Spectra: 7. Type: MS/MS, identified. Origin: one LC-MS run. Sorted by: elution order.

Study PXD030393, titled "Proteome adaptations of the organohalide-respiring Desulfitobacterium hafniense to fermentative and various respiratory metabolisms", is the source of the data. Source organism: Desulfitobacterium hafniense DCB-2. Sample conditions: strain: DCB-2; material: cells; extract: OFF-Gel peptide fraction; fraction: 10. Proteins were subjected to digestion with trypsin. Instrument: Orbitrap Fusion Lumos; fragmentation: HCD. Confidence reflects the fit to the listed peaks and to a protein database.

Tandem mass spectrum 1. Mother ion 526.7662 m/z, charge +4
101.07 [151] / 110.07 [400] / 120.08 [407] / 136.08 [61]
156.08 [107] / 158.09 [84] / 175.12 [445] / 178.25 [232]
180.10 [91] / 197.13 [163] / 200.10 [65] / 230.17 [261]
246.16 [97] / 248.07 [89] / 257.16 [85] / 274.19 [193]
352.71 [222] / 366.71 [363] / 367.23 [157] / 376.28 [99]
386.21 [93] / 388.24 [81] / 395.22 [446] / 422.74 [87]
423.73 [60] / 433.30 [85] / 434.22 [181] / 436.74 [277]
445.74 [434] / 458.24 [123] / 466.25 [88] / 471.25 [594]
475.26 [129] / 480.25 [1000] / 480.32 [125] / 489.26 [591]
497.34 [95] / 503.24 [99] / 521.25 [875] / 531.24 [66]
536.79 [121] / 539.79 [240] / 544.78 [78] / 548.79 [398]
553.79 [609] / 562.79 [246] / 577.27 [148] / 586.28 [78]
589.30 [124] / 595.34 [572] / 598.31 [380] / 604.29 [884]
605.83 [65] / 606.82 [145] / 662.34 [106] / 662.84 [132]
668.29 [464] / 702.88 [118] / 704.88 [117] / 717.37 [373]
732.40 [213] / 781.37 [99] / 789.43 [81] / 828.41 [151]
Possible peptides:
* (tmt)-HLDHGTSFAQIM(ox)SC(cam)VR - 99%
Elemental formula: C86[13C]4H143N26[15N]O27S2 | Theoretical neutral mass: 2103.0193 Da | Cleavages seen: 15 of 15 | Protein: Fructose-1,6-bisphosphate aldolase, class II (Dhaf_4839, B8FZ82)
Peak identities:
101.07 [151] = imm. Q / 110.07 [400] = imm. H / 120.08 [407] = imm. F / 136.08 [61] = unknown
156.08 [107] = unknown / 158.09 [84] = y1-NH3+ / 175.12 [445] = y1+ / 178.25 [232] = unknown
180.10 [91] = unknown / 197.13 [163] = unknown / 200.10 [65] = int(AQ) / 230.17 [261] = tag ion
246.16 [97] = unknown / 248.07 [89] = int(SC(cam)) / 257.16 [85] = y2-NH3+ / 274.19 [193] = y2+
352.71 [222] = unknown / 366.71 [363] = b4++ / 367.23 [157] = b1+ / 376.28 [99] = unknown
386.21 [93] = b5-H2O++ / 388.24 [81] = unknown / 395.22 [446] = b5++ / 422.74 [87] = unknown
423.73 [60] = unknown / 433.30 [85] = unknown / 434.22 [181] = y3+ / 436.74 [277] = b6-H2O++
445.74 [434] = b6++ / 458.24 [123] = unknown / 466.25 [88] = unknown / 471.25 [594] = unknown
475.26 [129] = unknown / 480.25 [1000] = b7-H2O++ / 480.32 [125] = b2+ / 489.26 [591] = b7++
497.34 [95] = unknown / 503.24 [99] = y4-H2O+ / 521.25 [875] = y4+ / 531.24 [66] = unknown
536.79 [121] = unknown / 539.79 [240] = unknown / 544.78 [78] = unknown / 548.79 [398] = unknown
553.79 [609] = b8-H2O++ / 562.79 [246] = b8++ / 577.27 [148] = unknown / 586.28 [78] = unknown
589.30 [124] = b9-H2O++ / 595.34 [572] = b3+ / 598.31 [380] = b9++ / 604.29 [884] = y5-CH4SO+
605.83 [65] = unknown / 606.82 [145] = unknown / 662.34 [106] = b10++ / 662.84 [132] = b10++ iso1
668.29 [464] = y5+ / 702.88 [118] = unknown / 704.88 [117] = unknown / 717.37 [373] = y6-CH4SO+
732.40 [213] = b4+ / 781.37 [99] = y6+ / 789.43 [81] = b5+ / 828.41 [151] = unknown

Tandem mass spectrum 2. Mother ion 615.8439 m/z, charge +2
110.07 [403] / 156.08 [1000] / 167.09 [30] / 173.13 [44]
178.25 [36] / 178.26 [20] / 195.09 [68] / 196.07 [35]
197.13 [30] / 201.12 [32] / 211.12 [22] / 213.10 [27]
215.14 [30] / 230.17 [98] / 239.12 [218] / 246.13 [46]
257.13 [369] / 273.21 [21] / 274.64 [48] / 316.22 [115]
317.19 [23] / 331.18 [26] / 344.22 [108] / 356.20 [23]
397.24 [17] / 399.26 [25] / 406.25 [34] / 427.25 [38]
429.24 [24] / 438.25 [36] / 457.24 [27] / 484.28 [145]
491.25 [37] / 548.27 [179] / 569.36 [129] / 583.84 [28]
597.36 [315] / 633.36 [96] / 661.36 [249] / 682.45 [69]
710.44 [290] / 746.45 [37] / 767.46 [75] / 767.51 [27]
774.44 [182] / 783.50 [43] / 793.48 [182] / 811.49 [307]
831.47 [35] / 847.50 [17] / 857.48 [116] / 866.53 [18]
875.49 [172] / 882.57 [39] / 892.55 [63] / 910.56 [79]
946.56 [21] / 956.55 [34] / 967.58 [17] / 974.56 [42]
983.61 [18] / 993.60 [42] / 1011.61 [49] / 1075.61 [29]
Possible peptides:
* (tmt)-NM(ox)GLLTVTH - 99%
Elemental formula: C50[13C]4H92N13[15N]O16S | Theoretical neutral mass: 1229.6641 Da | Cleavages seen: 8 of 8 | Protein: ABC transporter related (Dhaf_1275, B8G214)
Peak identities:
110.07 [403] = imm. H / 156.08 [1000] = y1+ / 167.09 [30] = unknown / 173.13 [44] = int(TV-CO)
178.25 [36] = unknown / 178.26 [20] = unknown / 195.09 [68] = unknown / 196.07 [35] = unknown
197.13 [30] = int(LT-H2O) / 201.12 [32] = int(TV) / 211.12 [22] = unknown / 213.10 [27] = unknown
215.14 [30] = int(LT) / 230.17 [98] = tag ion / 239.12 [218] = y2-H2O+ / 246.13 [46] = unknown
257.13 [369] = y2+ / 273.21 [21] = unknown / 274.64 [48] = unknown / 316.22 [115] = a1+
317.19 [23] = unknown / 331.18 [26] = unknown / 344.22 [108] = b1+ / 356.20 [23] = y3+
397.24 [17] = unknown / 399.26 [25] = unknown / 406.25 [34] = unknown / 427.25 [38] = b2-CH4SO+
429.24 [24] = unknown / 438.25 [36] = unknown / 457.24 [27] = y4+ / 484.28 [145] = b3-CH4SO+
491.25 [37] = b2+ / 548.27 [179] = b3+ / 569.36 [129] = unknown / 583.84 [28] = p-CH4SO++
597.36 [315] = b4-CH4SO+ / 633.36 [96] = a4+ / 661.36 [249] = b4+ / 682.45 [69] = unknown
710.44 [290] = b5-CH4SO+ / 746.45 [37] = a5+ / 767.46 [75] = unknown / 767.51 [27] = unknown
774.44 [182] = b5+ / 783.50 [43] = unknown / 793.48 [182] = unknown / 811.49 [307] = b6-CH4SO+
831.47 [35] = unknown / 847.50 [17] = a6+ / 857.48 [116] = b6-H2O+ / 866.53 [18] = unknown
875.49 [172] = b6+ / 882.57 [39] = unknown / 892.55 [63] = unknown / 910.56 [79] = b7-CH4SO+
946.56 [21] = a7+ / 956.55 [34] = b7-H2O+ / 967.58 [17] = unknown / 974.56 [42] = b7+
983.61 [18] = unknown / 993.60 [42] = unknown / 1011.61 [49] = b8-CH4SO+ / 1075.61 [29] = b8+

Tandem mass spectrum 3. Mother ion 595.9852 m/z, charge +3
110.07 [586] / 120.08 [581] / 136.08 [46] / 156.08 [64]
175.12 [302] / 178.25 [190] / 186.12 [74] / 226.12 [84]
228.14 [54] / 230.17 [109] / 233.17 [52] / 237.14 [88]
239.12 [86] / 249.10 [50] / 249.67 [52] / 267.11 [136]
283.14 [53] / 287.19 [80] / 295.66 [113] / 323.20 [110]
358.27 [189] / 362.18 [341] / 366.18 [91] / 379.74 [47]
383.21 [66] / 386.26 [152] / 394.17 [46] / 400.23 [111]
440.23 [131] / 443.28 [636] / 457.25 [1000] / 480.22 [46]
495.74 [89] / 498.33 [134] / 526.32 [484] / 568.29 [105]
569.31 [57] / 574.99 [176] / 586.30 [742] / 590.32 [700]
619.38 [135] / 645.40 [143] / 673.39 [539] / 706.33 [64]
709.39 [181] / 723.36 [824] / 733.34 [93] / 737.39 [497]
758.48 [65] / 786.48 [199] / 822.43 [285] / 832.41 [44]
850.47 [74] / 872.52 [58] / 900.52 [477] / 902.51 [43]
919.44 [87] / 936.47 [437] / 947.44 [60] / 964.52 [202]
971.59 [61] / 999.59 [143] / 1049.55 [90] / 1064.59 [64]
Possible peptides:
* (tmt)-GVGM(ox)FLNVHEGPQR - 99%
Elemental formula: C75[13C]4H125N22[15N]O22S | Theoretical neutral mass: 1784.9195 Da | Cleavages seen: 12 of 13 | Protein: Peptidase M24 (Dhaf_4587, B8FWU0)
Peak identities:
110.07 [586] = imm. H / 120.08 [581] = imm. F / 136.08 [46] = unknown / 156.08 [64] = unknown
175.12 [302] = y1+ / 178.25 [190] = unknown / 186.12 [74] = unknown / 226.12 [84] = int(PQ)
228.14 [54] = int(LN) / 230.17 [109] = tag ion / 233.17 [52] = unknown / 237.14 [88] = int(VH)
239.12 [86] = int(HE-CO) / 249.10 [50] = int(HE-H2O) / 249.67 [52] = unknown / 267.11 [136] = int(HE)
283.14 [53] = int(GPQ) / 287.19 [80] = b1+ / 295.66 [113] = unknown / 323.20 [110] = unknown
358.27 [189] = a2+ / 362.18 [341] = y6++ / 366.18 [91] = int(VHE) / 379.74 [47] = unknown
383.21 [66] = y3-NH3+ / 386.26 [152] = b2+ / 394.17 [46] = unknown / 400.23 [111] = y3+
440.23 [131] = y4-NH3+ / 443.28 [636] = b3+ / 457.25 [1000] = y4+ / 480.22 [46] = int(NVHE)
495.74 [89] = unknown / 498.33 [134] = unknown / 526.32 [484] = b4-CH4SO+ / 568.29 [105] = y5-H2O+
569.31 [57] = unknown / 574.99 [176] = unknown / 586.30 [742] = y5+ / 590.32 [700] = b4+
619.38 [135] = unknown / 645.40 [143] = unknown / 673.39 [539] = b5-CH4SO+ / 706.33 [64] = y6-NH3+
709.39 [181] = a5+ / 723.36 [824] = y6+ / 733.34 [93] = unknown / 737.39 [497] = b5+
758.48 [65] = unknown / 786.48 [199] = b6-CH4SO+ / 822.43 [285] = y7+ / 832.41 [44] = unknown
850.47 [74] = b6+ / 872.52 [58] = unknown / 900.52 [477] = b7-CH4SO+ / 902.51 [43] = unknown
919.44 [87] = y8-NH3+ / 936.47 [437] = y8+ / 947.44 [60] = unknown / 964.52 [202] = b7+
971.59 [61] = unknown / 999.59 [143] = b8-CH4SO+ / 1049.55 [90] = y9+ / 1064.59 [64] = unknown

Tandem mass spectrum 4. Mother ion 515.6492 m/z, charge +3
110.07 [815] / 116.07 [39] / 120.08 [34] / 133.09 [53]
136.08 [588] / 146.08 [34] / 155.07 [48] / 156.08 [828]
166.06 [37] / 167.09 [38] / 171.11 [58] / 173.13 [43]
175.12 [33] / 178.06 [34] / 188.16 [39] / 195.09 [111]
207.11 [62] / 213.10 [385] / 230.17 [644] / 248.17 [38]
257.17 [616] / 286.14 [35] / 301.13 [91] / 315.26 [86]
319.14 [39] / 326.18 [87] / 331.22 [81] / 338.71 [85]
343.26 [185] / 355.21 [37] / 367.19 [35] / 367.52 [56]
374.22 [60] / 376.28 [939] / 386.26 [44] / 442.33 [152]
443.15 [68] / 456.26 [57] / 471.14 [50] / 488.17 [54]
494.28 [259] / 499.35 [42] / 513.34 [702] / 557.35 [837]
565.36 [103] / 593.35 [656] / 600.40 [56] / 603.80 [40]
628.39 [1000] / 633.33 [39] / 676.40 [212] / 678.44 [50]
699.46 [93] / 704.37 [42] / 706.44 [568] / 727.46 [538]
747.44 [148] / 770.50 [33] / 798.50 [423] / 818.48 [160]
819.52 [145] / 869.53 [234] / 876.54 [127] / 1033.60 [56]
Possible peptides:
* (tmt)-IVN(deam)AVAAYHK(tmt) - 99%
Elemental formula: C66[13C]8H119N15[15N]2O18 | Theoretical neutral mass: 1543.9128 Da | Cleavages seen: 9 of 9 | Protein: Type III pantothenate kinase (coaX, B8FZE5)
Peak identities:
110.07 [815] = imm. H / 116.07 [39] = unknown / 120.08 [34] = unknown / 133.09 [53] = unknown
136.08 [588] = imm. Y / 146.08 [34] = unknown / 155.07 [48] = unknown / 156.08 [828] = unknown
166.06 [37] = unknown / 167.09 [38] = unknown / 171.11 [58] = int(AV) / 173.13 [43] = unknown
175.12 [33] = unknown / 178.06 [34] = unknown / 188.16 [39] = unknown / 195.09 [111] = unknown
207.11 [62] = unknown / 213.10 [385] = unknown / 230.17 [644] = tag ion / 248.17 [38] = unknown
257.17 [616] = y2++ / 286.14 [35] = int(VN(deam)A) / 301.13 [91] = int(YH) / 315.26 [86] = a1+
319.14 [39] = unknown / 326.18 [87] = unknown / 331.22 [81] = unknown / 338.71 [85] = y3++
343.26 [185] = b1+ / 355.21 [37] = unknown / 367.19 [35] = unknown / 367.52 [56] = unknown
374.22 [60] = y4++ / 376.28 [939] = y1+ / 386.26 [44] = unknown / 442.33 [152] = b2+
443.15 [68] = unknown / 456.26 [57] = unknown / 471.14 [50] = unknown / 488.17 [54] = unknown
494.28 [259] = unknown / 499.35 [42] = unknown / 513.34 [702] = y2+ / 557.35 [837] = b3+
565.36 [103] = unknown / 593.35 [656] = unknown / 600.40 [56] = a4+ / 603.80 [40] = unknown
628.39 [1000] = b4+ / 633.33 [39] = unknown / 676.40 [212] = y3+ / 678.44 [50] = unknown
699.46 [93] = a5+ / 704.37 [42] = unknown / 706.44 [568] = unknown / 727.46 [538] = b5+
747.44 [148] = y4+ / 770.50 [33] = a6+ / 798.50 [423] = b6+ / 818.48 [160] = y5+
819.52 [145] = unknown / 869.53 [234] = b7+ / 876.54 [127] = unknown / 1033.60 [56] = unknown

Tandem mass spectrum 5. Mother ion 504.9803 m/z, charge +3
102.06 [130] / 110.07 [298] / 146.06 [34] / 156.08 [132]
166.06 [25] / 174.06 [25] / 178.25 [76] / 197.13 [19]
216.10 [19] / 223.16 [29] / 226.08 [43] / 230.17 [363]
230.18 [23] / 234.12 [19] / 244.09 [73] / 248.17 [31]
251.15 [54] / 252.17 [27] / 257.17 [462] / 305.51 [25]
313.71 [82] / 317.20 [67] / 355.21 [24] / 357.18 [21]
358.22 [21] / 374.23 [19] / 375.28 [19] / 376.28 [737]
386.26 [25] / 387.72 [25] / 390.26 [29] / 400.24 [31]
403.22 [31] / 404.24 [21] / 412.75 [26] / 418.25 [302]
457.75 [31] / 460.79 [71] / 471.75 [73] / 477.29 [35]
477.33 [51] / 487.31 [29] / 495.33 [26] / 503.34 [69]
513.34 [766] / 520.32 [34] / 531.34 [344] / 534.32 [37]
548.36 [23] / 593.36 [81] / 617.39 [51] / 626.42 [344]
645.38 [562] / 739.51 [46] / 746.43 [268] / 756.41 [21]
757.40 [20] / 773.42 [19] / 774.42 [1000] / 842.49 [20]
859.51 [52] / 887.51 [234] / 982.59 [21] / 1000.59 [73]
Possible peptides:
* (tmt)-STINEILHK(tmt) - 99%
Elemental formula: C62[13C]8H119N15[15N]2O19 | Theoretical neutral mass: 1511.9077 Da | Cleavages seen: 8 of 8 | Protein: Diguanylate cyclase/phosphodiesterase with PAS/PAC sensor(S) (Dhaf_2313, B8FTB0)
Peak identities:
102.06 [130] = imm. E / 110.07 [298] = imm. H / 146.06 [34] = unknown / 156.08 [132] = unknown
166.06 [25] = unknown / 174.06 [25] = unknown / 178.25 [76] = unknown / 197.13 [19] = unknown
216.10 [19] = int(NE-CO) / 223.16 [29] = int(LH-CO) / 226.08 [43] = int(NE-H2O) / 230.17 [363] = tag ion
230.18 [23] = unknown / 234.12 [19] = unknown / 244.09 [73] = int(NE) / 248.17 [31] = unknown
251.15 [54] = int(LH) / 252.17 [27] = unknown / 257.17 [462] = y2++ / 305.51 [25] = unknown
313.71 [82] = y3++ / 317.20 [67] = b1+ / 355.21 [24] = unknown / 357.18 [21] = int(INE)
358.22 [21] = unknown / 374.23 [19] = unknown / 375.28 [19] = unknown / 376.28 [737] = y1+
386.26 [25] = unknown / 387.72 [25] = unknown / 390.26 [29] = a2+ / 400.24 [31] = b2-H2O+
403.22 [31] = unknown / 404.24 [21] = unknown / 412.75 [26] = unknown / 418.25 [302] = b2+
457.75 [31] = unknown / 460.79 [71] = unknown / 471.75 [73] = unknown / 477.29 [35] = unknown
477.33 [51] = unknown / 487.31 [29] = unknown / 495.33 [26] = y2-H2O+ / 503.34 [69] = a3+
513.34 [766] = y2+ / 520.32 [34] = unknown / 531.34 [344] = b3+ / 534.32 [37] = unknown
548.36 [23] = unknown / 593.36 [81] = unknown / 617.39 [51] = a4+ / 626.42 [344] = y3+
645.38 [562] = b4+ / 739.51 [46] = y4+ / 746.43 [268] = a5+ / 756.41 [21] = b5-H2O+
757.40 [20] = b5-NH3+ / 773.42 [19] = unknown / 774.42 [1000] = b5+ / 842.49 [20] = unknown
859.51 [52] = a6+ / 887.51 [234] = b6+ / 982.59 [21] = y6+ / 1000.59 [73] = b7+

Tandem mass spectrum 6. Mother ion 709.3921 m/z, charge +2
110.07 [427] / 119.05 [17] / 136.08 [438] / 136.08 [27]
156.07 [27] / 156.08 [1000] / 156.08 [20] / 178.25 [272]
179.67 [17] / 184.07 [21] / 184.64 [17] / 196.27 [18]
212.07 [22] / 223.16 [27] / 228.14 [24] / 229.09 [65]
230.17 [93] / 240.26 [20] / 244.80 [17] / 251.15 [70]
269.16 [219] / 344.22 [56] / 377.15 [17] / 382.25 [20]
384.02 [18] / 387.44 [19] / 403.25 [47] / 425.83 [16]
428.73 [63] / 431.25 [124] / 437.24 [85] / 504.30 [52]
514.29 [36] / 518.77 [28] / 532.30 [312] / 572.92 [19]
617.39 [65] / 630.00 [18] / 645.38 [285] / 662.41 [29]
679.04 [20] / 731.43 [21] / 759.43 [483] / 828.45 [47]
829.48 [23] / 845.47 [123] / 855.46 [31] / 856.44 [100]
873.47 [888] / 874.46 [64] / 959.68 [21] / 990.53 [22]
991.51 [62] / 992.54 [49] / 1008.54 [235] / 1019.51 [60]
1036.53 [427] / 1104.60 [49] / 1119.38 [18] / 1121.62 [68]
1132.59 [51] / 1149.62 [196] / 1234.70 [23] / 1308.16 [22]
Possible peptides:
* (tmt)-NSTLNNYLLH - 99%
Elemental formula: C60[13C]4H101N16[15N]O19 | Theoretical neutral mass: 1416.7564 Da | Cleavages seen: 9 of 9 | Protein: Molybdopterin oxidoreductase (Dhaf_2648, B8FW62)
Peak identities:
110.07 [427] = imm. H / 119.05 [17] = unknown / 136.08 [438] = imm. Y / 136.08 [27] = unknown
156.07 [27] = unknown / 156.08 [1000] = y1+ / 156.08 [20] = unknown / 178.25 [272] = unknown
179.67 [17] = unknown / 184.07 [21] = unknown / 184.64 [17] = unknown / 196.27 [18] = unknown
212.07 [22] = unknown / 223.16 [27] = unknown / 228.14 [24] = int(LN) / 229.09 [65] = int(NN)
230.17 [93] = tag ion / 240.26 [20] = unknown / 244.80 [17] = unknown / 251.15 [70] = y2-H2O+
269.16 [219] = y2+ / 344.22 [56] = b1+ / 377.15 [17] = unknown / 382.25 [20] = y3+
384.02 [18] = unknown / 387.44 [19] = unknown / 403.25 [47] = a2+ / 425.83 [16] = unknown
428.73 [63] = unknown / 431.25 [124] = b2+ / 437.24 [85] = unknown / 504.30 [52] = a3+
514.29 [36] = b3-H2O+ / 518.77 [28] = unknown / 532.30 [312] = b3+ / 572.92 [19] = unknown
617.39 [65] = a4+ / 630.00 [18] = unknown / 645.38 [285] = b4+ / 662.41 [29] = unknown
679.04 [20] = unknown / 731.43 [21] = a5+ / 759.43 [483] = b5+ / 828.45 [47] = unknown
829.48 [23] = unknown / 845.47 [123] = a6+ / 855.46 [31] = b6-H2O+ / 856.44 [100] = b6-NH3+
873.47 [888] = b6+ / 874.46 [64] = unknown / 959.68 [21] = unknown / 990.53 [22] = unknown
991.51 [62] = unknown / 992.54 [49] = unknown / 1008.54 [235] = a7+ / 1019.51 [60] = b7-NH3+
1036.53 [427] = b7+ / 1104.60 [49] = unknown / 1119.38 [18] = unknown / 1121.62 [68] = a8+
1132.59 [51] = b8-NH3+ / 1149.62 [196] = b8+ / 1234.70 [23] = unknown / 1308.16 [22] = unknown

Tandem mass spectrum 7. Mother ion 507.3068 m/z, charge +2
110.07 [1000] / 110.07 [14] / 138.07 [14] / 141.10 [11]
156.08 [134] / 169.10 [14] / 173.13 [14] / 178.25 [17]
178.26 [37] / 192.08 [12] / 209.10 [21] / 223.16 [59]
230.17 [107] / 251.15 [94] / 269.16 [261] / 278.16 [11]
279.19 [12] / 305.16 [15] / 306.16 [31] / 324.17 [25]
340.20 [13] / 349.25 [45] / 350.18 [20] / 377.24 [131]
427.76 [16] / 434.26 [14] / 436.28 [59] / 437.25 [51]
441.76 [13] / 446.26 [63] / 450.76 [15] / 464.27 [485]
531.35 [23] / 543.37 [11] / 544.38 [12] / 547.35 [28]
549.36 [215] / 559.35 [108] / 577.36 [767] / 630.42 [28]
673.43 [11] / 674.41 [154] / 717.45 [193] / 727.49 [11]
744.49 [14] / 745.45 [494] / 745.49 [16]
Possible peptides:
* (tmt)-FSIPAHL - 99%
Elemental formula: C46[13C]4H77N10[15N]O11 | Theoretical neutral mass: 1012.5909 Da | Cleavages seen: 6 of 6 | Protein: 5-methylthioadenosine/S-adenosylhomocysteine deaminase (mtaD, B8FRL9)
Peak identities:
110.07 [1000] = imm. H / 110.07 [14] = unknown / 138.07 [14] = unknown / 141.10 [11] = int(PA-CO)
156.08 [134] = unknown / 169.10 [14] = int(PA) / 173.13 [14] = unknown / 178.25 [17] = unknown
178.26 [37] = unknown / 192.08 [12] = unknown / 209.10 [21] = int(AH) / 223.16 [59] = unknown
230.17 [107] = tag ion / 251.15 [94] = y2-H2O+ / 269.16 [261] = y2+ / 278.16 [11] = unknown
279.19 [12] = unknown / 305.16 [15] = unknown / 306.16 [31] = int(PAH) / 324.17 [25] = unknown
340.20 [13] = y3+ / 349.25 [45] = a1+ / 350.18 [20] = unknown / 377.24 [131] = b1+
427.76 [16] = unknown / 434.26 [14] = unknown / 436.28 [59] = a2+ / 437.25 [51] = y4+
441.76 [13] = b6++ / 446.26 [63] = b2-H2O+ / 450.76 [15] = unknown / 464.27 [485] = b2+
531.35 [23] = unknown / 543.37 [11] = unknown / 544.38 [12] = unknown / 547.35 [28] = unknown
549.36 [215] = a3+ / 559.35 [108] = b3-H2O+ / 577.36 [767] = b3+ / 630.42 [28] = unknown
673.43 [11] = unknown / 674.41 [154] = b4+ / 717.45 [193] = a5+ / 727.49 [11] = unknown
744.49 [14] = unknown / 745.45 [494] = b5+ / 745.49 [16] = unknown